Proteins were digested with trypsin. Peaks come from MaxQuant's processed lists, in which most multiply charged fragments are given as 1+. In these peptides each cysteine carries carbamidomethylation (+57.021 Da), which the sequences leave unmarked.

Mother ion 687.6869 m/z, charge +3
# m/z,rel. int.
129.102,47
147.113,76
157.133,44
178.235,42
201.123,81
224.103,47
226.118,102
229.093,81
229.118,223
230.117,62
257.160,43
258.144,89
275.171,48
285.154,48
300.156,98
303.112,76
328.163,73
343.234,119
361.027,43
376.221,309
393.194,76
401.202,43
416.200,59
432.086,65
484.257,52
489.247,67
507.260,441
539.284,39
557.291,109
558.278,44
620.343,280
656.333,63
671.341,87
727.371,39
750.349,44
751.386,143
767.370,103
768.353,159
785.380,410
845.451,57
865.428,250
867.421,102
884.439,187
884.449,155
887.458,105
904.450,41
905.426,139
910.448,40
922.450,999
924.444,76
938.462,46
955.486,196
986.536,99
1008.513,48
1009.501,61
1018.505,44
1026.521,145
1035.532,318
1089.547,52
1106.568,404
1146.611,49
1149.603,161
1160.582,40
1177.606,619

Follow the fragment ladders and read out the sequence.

The precursor at m/z 687.6869, charge 3+, has a neutral mass of 2060.039 Da.

The y series is read from the C-terminus and starts from water plus a proton (19.018):
y1 147.113: +128.095 = K
y2 275.171: +128.058 = Q
y3 376.221: +101.050 = T
y4 507.260: +131.039 = M
y5 620.343: +113.083 = L/I
y6 751.386: +131.043 = M
y7 865.428: +114.042 = N
y8 922.450: +57.022 = G
y9 1035.532: +113.082 = L/I
y10 1106.568: +71.036 = A
y11 1177.606: +71.038 = A
From the final y ion to the whole peptide (MH+): 883.44 = an unresolved gap

The b series is read from the N-terminus and starts from a proton (1.007):
b2 229.118: +228.111 = a gap, perhaps D + L/I, or E + V, or M + P
b3 300.156: +71.038 = A
b4 401.202: +101.046 = T
b? 557.291: +156.089 = a gap, perhaps R, or G + V
b? 671.341: +114.050 = N
b? 785.380: +114.039 = N
b? 884.449: +99.069 = V
b? 955.486: +71.037 = A
b? 1026.521: +71.035 = A

What the steps support is [228.111 Da]AT[156.089 Da]NNVAALGNMLMTQK; they leave the rest open. I and L are not distinguished.

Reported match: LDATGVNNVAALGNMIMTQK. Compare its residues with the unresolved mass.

The gap of 228.111 is LD, calculated 228.111.
The gap of 156.089 is GV, calculated 156.090.
Its calculated mass is 2060.039 Da, and the precursor gives 2060.039.

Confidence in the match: 99%
Marked peaks:
147.113,y1
275.171,y2
376.221,y3
507.260,y4
620.343,y5
751.386,y6
865.428,y7
922.450,y8
1035.532,y9
1106.568,y10
1177.606,y11
229.118,b2
300.156,b3
401.202,b4
557.291,b6
671.341,b7
785.380,b8
884.449,b9
955.486,b10
1026.521,b11
129.102,y1-H2O
257.160,y2-H2O
258.144,y2-NH3
489.247,y4-H2O
905.426,y8-NH3
1018.505,y9-NH3
1089.547,y10-NH3
1160.582,y11-NH3
539.284,b6-H2O
767.370,b8-H2O
768.353,b8-NH3
867.421,b9-NH3
938.462,b10-NH3
1008.513,b11-H2O
1009.501,b11-NH3
201.123,a2
229.093,int(NN)
285.154,int(NVA)
303.112,int(GNM)
328.163,int(VNN)
416.200,int(LGNM)